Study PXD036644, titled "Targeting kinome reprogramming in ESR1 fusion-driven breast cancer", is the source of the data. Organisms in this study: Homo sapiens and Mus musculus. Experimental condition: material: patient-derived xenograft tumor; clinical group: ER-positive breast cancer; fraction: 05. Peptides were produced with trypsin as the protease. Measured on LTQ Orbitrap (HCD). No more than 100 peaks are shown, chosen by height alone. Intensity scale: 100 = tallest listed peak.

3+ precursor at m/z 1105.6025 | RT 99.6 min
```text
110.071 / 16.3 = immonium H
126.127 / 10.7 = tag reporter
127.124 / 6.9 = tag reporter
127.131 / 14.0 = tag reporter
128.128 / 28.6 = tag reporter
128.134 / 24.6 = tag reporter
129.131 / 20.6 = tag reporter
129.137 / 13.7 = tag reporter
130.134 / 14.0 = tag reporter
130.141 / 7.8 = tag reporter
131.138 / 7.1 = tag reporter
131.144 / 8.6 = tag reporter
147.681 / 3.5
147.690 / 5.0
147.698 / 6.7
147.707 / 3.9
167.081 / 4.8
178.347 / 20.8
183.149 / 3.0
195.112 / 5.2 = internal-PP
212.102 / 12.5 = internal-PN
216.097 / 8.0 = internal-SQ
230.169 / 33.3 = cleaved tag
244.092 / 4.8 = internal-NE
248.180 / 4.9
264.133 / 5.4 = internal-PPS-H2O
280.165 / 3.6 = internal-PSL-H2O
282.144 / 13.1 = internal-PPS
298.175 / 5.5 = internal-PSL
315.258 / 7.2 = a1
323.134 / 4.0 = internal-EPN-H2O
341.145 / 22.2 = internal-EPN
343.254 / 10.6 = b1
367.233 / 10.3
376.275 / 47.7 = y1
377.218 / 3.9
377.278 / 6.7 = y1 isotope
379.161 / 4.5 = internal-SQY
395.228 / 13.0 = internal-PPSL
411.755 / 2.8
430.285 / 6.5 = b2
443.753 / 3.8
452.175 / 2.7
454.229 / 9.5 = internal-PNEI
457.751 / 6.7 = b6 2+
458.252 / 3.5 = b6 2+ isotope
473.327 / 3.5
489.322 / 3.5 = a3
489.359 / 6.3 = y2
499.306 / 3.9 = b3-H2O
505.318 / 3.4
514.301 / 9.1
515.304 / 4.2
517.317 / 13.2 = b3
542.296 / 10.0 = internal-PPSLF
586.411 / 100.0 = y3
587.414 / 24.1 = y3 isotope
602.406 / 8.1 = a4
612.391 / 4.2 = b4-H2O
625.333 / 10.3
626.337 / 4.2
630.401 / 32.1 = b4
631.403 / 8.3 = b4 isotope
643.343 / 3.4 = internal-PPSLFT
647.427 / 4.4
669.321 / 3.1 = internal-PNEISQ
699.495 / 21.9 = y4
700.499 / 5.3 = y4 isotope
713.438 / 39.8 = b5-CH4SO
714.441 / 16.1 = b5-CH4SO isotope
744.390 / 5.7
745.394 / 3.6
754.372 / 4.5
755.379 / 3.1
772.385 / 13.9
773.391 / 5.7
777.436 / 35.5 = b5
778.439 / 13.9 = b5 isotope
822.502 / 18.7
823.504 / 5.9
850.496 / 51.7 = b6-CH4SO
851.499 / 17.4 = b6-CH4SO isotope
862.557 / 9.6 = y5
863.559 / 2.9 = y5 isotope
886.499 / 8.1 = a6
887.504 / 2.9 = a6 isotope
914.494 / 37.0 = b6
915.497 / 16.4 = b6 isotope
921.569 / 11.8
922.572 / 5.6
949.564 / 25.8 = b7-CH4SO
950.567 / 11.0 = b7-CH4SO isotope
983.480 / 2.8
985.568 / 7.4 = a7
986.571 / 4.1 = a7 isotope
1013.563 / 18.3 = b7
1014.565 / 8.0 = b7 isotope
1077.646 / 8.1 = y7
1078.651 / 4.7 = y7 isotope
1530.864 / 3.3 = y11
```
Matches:
#1 (+229.16)-ISSLM(+15.99)HVPPSLFTEPNEISQYLPIK(+229.16) - secure
PTMs: a TMT 6/10/11-plex tag on the N-terminus, oxidation on M5 and a TMT 6/10/11-plex tag on K25
Error: -5.5 ppm
Bond coverage: 14 of 24
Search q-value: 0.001
Source protein: TIP41-like protein (TIPRL, O75663)
Protein positions: 221-245